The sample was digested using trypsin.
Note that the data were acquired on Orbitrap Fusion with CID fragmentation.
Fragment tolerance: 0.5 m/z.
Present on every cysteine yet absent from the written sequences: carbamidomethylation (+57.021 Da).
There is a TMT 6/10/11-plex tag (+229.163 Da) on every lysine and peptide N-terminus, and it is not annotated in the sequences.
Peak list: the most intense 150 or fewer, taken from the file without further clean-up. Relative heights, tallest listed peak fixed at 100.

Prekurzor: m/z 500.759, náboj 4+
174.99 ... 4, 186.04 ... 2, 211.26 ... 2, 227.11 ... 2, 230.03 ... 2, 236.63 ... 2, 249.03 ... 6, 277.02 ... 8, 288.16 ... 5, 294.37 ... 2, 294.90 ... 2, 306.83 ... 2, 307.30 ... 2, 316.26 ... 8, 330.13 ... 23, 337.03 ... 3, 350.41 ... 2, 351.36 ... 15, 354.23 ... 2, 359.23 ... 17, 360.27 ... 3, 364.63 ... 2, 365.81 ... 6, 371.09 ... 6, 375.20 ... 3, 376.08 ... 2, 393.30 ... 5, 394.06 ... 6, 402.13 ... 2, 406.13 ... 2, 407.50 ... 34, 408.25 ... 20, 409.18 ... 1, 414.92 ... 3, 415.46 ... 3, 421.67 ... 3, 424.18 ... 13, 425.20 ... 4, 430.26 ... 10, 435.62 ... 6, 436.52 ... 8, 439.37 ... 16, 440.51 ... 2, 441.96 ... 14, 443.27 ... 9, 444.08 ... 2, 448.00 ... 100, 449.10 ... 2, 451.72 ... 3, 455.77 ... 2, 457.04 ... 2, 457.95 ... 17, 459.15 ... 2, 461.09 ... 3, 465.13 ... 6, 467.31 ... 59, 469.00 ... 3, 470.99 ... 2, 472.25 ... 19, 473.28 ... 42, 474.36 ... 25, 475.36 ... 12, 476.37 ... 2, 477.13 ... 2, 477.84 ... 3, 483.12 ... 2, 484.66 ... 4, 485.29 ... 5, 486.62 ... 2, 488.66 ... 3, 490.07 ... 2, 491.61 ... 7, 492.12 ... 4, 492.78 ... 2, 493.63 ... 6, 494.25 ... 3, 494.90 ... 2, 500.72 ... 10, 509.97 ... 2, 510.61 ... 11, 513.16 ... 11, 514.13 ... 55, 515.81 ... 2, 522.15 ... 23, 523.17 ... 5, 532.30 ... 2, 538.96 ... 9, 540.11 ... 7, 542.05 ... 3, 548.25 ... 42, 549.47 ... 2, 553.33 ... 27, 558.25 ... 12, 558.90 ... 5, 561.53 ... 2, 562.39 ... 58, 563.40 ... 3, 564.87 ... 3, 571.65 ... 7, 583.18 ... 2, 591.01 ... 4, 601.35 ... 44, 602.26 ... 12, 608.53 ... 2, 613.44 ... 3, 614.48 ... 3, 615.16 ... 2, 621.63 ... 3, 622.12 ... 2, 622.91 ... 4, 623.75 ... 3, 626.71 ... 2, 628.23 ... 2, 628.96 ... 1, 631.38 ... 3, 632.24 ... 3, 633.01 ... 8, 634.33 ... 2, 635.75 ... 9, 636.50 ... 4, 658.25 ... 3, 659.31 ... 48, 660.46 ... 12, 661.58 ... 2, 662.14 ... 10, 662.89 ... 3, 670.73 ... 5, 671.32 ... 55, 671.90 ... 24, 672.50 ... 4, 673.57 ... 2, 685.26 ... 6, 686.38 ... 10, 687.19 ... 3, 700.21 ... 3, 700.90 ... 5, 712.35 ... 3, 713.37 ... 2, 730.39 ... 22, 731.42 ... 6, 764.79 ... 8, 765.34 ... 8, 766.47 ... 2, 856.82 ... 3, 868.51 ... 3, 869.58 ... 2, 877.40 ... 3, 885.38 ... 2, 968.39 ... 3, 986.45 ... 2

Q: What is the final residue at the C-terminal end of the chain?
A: R, that is, arginine.

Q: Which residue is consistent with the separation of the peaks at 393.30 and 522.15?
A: They sit 128.85 apart, and that matches glutamate (E) (residue mass 129.04).

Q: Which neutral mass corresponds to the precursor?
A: Neutral mass: 1999.007 Da; formula: (m/z − 1.00728) × 4.

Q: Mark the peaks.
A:
- y2, 288.16
- y3, 359.23
- y4, 472.25
- y5, 601.35
- y6, 730.39
- y7, 877.40
- y7++, 439.37
- y9++, 558.25
- y11++, 671.32
- y11+++, 448.00
- b1, 393.30
- b2, 522.15
- b3, 659.31
- b3++, 330.13
- b5++, 443.27
- b7++, 562.39
- b8++, 635.75
- b9+++, 467.31
- b10++, 764.79
- b11+++, 548.25
- y7-H2O++, 430.26
- b7-H2O++, 553.33
- y3 13C, 360.27
- b2 13C, 523.17
- y5 13C, 602.26
- b3 13C, 660.46
- y6 13C, 731.42

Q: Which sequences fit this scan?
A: YEHPETHFEELALR (99%)

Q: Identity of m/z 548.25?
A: m/z 548.25 represents b11+++, namely the first 11 residues (YEHPETHFEEL), charge 3+.

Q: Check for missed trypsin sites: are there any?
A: No, none.

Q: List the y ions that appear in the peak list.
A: y2, y3, y4, y5, y6, y7, y9 and y11.